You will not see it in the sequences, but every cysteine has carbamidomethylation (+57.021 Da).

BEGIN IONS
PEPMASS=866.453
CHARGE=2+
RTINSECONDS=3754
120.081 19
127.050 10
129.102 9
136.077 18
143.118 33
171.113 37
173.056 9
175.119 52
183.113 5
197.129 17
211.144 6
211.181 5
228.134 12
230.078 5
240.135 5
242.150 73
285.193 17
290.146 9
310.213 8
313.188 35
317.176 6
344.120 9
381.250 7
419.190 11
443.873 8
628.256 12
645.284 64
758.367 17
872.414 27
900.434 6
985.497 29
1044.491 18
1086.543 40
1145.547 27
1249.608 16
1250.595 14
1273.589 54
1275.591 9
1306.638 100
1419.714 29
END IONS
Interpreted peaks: 175.12: y1 | 290.15: y2 | 419.19: y3 | 645.28: y5 | 758.37: y6 | 872.41: y7 | 985.50: y8 | 1086.54: y9 | 1249.61: y10 | 1306.64: y11 | 1419.71: y12 | 171.11: b2 | 242.15: b3 | 313.19: b4 | 628.26: y5-NH3 | 143.12: a2 | 285.19: a4 | 211.14: int IP | 228.13: int LN | 136.08: imm Y
Peptide call: GIAALGYTLNIPEEDR [0.99]
Calculated mass: 1730.8839 Da
Bond coverage: 13 of 15
Measured neutral mass: 1730.891 Da

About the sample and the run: Sample conditions: material: cell pellet. enzyme=trypsin. The experiment used Q Exactive as its mass spectrometer.